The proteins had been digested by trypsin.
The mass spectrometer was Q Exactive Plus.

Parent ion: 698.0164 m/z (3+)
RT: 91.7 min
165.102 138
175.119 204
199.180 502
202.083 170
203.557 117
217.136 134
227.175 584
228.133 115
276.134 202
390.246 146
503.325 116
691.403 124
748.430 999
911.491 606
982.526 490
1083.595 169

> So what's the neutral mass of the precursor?
Evaluating 3 × (m/z − 1.00728) gives 2091.027 Da.

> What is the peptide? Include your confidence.
LLFQM[+15.9949]DSSATAYGSTISKR
Reliability: very high

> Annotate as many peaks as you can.
175.12 (y1); 199.18 (a2); 227.18 (b2); 276.13 (internal-FQ); 390.25 (y3); 503.33 (y4); 691.40 (y6); 748.43 (y7); 911.49 (y8); 982.53 (y9)

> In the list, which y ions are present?
y1, y3, y4, y6, y7, y8 and y9.

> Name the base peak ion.
m/z 748.430 represents y7, namely the last 7 residues (GSTISKR), charge 1+.

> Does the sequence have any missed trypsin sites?
Cleavage did not occur after K18; the total is 1.